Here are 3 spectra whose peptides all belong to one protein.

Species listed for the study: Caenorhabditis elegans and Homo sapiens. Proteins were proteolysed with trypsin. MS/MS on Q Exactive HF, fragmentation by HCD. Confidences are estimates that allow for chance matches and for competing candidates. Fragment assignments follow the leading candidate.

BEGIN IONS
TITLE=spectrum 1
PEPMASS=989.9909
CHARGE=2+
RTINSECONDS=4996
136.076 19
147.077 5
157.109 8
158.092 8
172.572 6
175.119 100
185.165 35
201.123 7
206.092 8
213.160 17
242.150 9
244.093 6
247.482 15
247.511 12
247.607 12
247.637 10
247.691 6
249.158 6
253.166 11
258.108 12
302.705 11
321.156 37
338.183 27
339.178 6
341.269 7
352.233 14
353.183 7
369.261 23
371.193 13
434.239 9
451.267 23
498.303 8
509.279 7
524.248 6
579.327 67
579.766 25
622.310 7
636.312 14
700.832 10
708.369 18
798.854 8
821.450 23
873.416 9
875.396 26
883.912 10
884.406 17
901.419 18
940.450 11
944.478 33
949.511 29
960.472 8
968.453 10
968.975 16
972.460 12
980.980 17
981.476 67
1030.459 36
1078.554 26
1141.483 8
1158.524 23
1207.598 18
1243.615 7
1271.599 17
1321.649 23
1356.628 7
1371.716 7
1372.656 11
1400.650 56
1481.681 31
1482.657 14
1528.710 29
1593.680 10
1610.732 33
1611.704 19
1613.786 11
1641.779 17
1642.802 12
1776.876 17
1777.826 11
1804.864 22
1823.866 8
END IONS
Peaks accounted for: [(136.08, "imm Y"), (157.11, "y_1-H2O"), (158.09, "y_1-NH3"), (175.12, "y_1"), (185.17, "a_2"), (213.16, "b_2"), (242.15, "int QL"), (244.09, "int NE"), (258.11, "int EQ"), (321.16, "y_2-NH3"), (338.18, "y_2"), (341.27, "a_3"), (352.23, "b_3-NH3"), (353.18, "int EQL-H2O"), (369.26, "b_3"), (371.19, "int EQL"), (434.24, "y_3-NH3"), (451.27, "y_3"), (498.30, "b_4"), (579.33, "y_4"), (579.77, "b_9++"), (636.31, "b_10++"), (700.83, "b_11++"), (708.37, "y_5"), (821.45, "y_6"), (875.40, "y_13-NH3++"), (883.91, "y_13++"), (884.41, "y_13++ iso1"), (901.42, "b_7"), (940.45, "y_14++"), (949.51, "y_7"), (980.98, "parent-H2O++"), (981.48, "parent-NH3++"), (1030.46, "b_8"), (1078.55, "y_8"), (1141.48, "b_9-NH3"), (1158.52, "b_9"), (1207.60, "y_9"), (1243.62, "a_10"), (1271.60, "b_10"), (1321.65, "y_10"), (1372.66, "a_11"), (1400.65, "b_11"), (1481.68, "y_11"), (1528.71, "b_12"), (1593.68, "y_12-NH3"), (1610.73, "y_12"), (1641.78, "b_13"), (1804.86, "b_14")]
Interpretation: VLREC(cam)NEEQLEQIYR
ID confidence: firm
Close rivals: none close

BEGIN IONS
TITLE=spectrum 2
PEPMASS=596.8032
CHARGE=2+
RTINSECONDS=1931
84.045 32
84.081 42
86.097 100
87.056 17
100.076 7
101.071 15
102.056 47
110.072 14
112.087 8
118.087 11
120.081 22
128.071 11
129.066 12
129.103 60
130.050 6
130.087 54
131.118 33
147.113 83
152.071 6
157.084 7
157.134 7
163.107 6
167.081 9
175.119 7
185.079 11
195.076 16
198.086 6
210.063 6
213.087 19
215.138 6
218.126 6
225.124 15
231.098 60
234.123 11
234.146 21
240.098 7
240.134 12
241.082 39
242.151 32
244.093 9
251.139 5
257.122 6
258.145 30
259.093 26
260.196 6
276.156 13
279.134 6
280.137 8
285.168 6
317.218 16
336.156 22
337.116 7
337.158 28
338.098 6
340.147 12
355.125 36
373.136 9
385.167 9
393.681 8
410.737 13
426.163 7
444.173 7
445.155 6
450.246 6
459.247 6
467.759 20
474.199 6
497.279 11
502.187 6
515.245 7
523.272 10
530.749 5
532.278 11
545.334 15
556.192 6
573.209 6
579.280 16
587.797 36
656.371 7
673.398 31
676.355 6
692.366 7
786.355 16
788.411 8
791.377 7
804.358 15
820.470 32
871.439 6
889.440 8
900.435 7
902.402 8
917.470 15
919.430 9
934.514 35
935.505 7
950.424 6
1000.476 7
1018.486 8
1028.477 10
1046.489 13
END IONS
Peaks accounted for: [(84.05, "imm E-H2O"), (84.08, "imm K-NH3"), (86.10, "imm L/I"), (87.06, "imm N"), (101.07, "imm Q"), (102.06, "a_1"), (112.09, "imm R-NH3"), (120.08, "imm F"), (129.10, "y_1-H2O"), (130.09, "y_1-NH3"), (147.11, "y_1"), (231.10, "a_2"), (241.08, "b_2-H2O"), (244.09, "int EN"), (258.15, "y_2-H2O"), (259.09, "b_2"), (276.16, "y_2"), (285.17, "int QR"), (355.13, "b_3-H2O"), (373.14, "b_3"), (393.68, "b_6-H2O++"), (410.74, "y_6++"), (459.25, "y_7-NH3++"), (467.76, "y_7++"), (502.19, "b_4-H2O"), (523.27, "y_8-H2O++"), (532.28, "y_8++"), (545.33, "y_4"), (587.80, "parent-H2O++"), (656.37, "y_5-NH3"), (673.40, "y_5"), (786.36, "b_6-H2O"), (804.36, "b_6"), (820.47, "y_6"), (934.51, "y_7"), (1028.48, "b_8-H2O"), (1046.49, "b_8")]
Interpretation: EENFQRIEK
ID confidence: firm
Close rivals: none close

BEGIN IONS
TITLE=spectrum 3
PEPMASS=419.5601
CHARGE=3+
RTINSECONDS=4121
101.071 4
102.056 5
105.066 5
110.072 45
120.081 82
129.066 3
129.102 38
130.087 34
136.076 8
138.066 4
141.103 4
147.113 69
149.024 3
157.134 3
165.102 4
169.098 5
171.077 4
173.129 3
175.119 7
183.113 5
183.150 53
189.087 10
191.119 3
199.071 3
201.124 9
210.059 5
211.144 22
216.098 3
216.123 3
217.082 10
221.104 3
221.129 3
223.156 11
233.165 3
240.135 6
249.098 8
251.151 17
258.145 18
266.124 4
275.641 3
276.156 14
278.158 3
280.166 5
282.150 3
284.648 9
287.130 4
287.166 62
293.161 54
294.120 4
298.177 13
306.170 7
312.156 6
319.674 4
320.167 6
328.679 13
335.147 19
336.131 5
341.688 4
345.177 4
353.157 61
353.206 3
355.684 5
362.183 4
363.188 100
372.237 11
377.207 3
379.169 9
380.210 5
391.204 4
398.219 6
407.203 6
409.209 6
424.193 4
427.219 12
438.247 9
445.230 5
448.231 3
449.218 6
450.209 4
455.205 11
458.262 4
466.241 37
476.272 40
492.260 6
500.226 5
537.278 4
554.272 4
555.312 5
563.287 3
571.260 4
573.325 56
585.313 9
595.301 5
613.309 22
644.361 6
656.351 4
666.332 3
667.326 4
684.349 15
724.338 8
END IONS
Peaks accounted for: [(101.07, "imm Q"), (102.06, "imm E"), (110.07, "imm H"), (120.08, "imm F"), (129.10, "y_1-H2O"), (130.09, "y_1-NH3"), (141.10, "int AP-CO"), (147.11, "y_1"), (169.10, "int AP"), (173.13, "int IS-CO"), (183.11, "int IS-H2O"), (183.15, "int PI-CO"), (189.09, "int SE-CO"), (199.07, "b_2-NH3"), (201.12, "int IS"), (211.14, "int PI"), (216.10, "b_2"), (217.08, "int SE"), (223.16, "int HL-CO"), (251.15, "int HL"), (258.15, "y_2-H2O"), (266.12, "int QH"), (276.16, "y_2"), (278.16, "y_5-H2O++"), (280.17, "int PIS-H2O"), (287.17, "y_5++"), (298.18, "int PIS"), (335.15, "b_3-H2O"), (336.13, "b_3-NH3"), (345.18, "y_3-H2O"), (353.16, "b_3"), (363.19, "y_3"), (391.20, "b_7++"), (398.22, "int HLF"), (427.22, "int PISE"), (438.25, "a_4"), (448.23, "b_4-H2O"), (449.22, "b_4-NH3"), (458.26, "y_4-H2O"), (466.24, "b_4"), (476.27, "y_4"), (555.31, "y_5-H2O"), (573.33, "y_5"), (585.31, "a_5"), (595.30, "b_5-H2O"), (613.31, "b_5"), (644.36, "y_6"), (656.35, "a_6"), (666.33, "b_6-H2O"), (667.33, "b_6-NH3"), (684.35, "b_6")]
Interpretation: SQHLFAPISEK
ID confidence: firm
Close rivals: none close

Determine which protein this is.
Vitellogenin-6 (vit-6, P18948, Caenorhabditis elegans).